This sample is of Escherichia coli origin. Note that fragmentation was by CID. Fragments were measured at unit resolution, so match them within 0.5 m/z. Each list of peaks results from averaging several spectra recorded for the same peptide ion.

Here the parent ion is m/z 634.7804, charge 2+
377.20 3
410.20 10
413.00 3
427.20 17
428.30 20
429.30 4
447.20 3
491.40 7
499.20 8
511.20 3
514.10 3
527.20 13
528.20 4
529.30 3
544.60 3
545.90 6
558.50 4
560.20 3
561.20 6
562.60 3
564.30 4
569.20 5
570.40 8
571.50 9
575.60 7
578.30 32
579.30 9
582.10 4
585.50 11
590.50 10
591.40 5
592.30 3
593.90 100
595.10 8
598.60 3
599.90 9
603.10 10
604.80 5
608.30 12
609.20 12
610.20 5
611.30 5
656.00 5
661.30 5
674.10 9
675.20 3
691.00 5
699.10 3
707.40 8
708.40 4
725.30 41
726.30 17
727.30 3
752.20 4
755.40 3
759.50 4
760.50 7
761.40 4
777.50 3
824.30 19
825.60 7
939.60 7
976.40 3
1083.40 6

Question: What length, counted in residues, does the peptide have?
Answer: The peptide is 12 residues long.

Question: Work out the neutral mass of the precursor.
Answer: Evaluating 2 × (m/z − 1.00728) gives 1267.546 Da.

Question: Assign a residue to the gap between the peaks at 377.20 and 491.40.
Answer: That is a gap of 114.20, so it matches asparagine (N) (residue mass 114.04).

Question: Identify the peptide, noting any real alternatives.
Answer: QGGSDVM[Oxidation]SNTTR
Estimated confidence: high

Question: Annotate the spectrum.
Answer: 725.30 = y6; 578.30 = y5; 428.30 = b5-NH3; 824.30 = y7; 726.30 = y6 iso1; 427.20 = b5-H2O; 527.20 = b6-NH3; 674.10 = b7-NH3; 579.30 = y5 iso1; 707.40 = y6-H2O; 491.40 = y4; 1083.40 = y10; 528.20 = b6-NH3 iso1; 429.30 = b5-NH3 iso1; 976.40 = b10-NH3; 377.20 = y3; 675.20 = b7-NH3 iso1